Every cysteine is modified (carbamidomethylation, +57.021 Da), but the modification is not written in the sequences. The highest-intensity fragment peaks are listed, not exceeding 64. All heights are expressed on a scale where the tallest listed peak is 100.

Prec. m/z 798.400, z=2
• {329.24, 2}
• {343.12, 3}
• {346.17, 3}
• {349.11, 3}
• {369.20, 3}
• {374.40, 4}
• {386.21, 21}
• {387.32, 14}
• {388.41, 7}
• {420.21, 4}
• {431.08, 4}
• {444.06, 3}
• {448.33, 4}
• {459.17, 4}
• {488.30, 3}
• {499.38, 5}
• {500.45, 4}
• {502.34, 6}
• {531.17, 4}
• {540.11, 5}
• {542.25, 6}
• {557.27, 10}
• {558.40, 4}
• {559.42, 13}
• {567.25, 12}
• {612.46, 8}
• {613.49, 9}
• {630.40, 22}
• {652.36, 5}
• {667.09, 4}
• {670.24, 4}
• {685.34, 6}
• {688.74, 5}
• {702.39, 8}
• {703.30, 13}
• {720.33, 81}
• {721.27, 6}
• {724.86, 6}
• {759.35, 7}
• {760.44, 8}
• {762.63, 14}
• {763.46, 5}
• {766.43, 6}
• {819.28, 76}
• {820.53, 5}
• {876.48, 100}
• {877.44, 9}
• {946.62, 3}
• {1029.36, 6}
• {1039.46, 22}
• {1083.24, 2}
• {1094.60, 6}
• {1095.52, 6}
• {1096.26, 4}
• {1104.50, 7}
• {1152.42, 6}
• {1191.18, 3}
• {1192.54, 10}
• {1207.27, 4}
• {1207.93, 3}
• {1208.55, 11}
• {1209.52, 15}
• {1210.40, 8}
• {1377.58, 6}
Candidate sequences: {"TDLNLYVPLYGQAE": "99%"}
PTMs: none; Elemental formula: C73H110N16O24; Calculated mass: 1594.7879 Da; Bond coverage: 7 of 13; Peptide ends: one end was not made by the enzyme; Stretches of unproven order: T1-N4, P8-L9, G11-Q12, A13-E14
Ion assignments:
mz,ion
329.24,y3-H2O
386.21,y4-H2O
444.06,b4
540.11,b5-NH3
557.27,b5
558.40,b5 M+1
567.25,y5
702.39,b6-H2O
703.30,b6-NH3
720.33,b6
721.27,b6 M+1
759.35,y7-H2O
819.28,b7
876.48,y8
877.44,y8 M+1
1029.36,b9
1039.46,y9
1152.42,y10
1192.54,b10
1377.58,b12

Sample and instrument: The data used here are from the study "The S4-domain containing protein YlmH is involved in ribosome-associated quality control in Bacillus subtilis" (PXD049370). Sample origin: Bacillus subtilis subsp. subtilis str. 168. The study looks for new ribosome rescue factors in Bacillus subtilis and identifies YlmH as a ribosome-associated quality control factor. Proteomics of anti-FLAG pull-downs (YlmH-FLAG, other tagged proteins and an untagged control) confirmed that YlmH co-purifies with 50S ribosomal subunit proteins. Experimental condition: strain: 168; material: cells; medium: LB; extract: anti-FLAG affinity pull-down, in-gel tryptic digest. Cleavage enzyme: trypsin. Instrument for these spectra: Q Exactive Plus. Fragment tolerance: 0.5 m/z.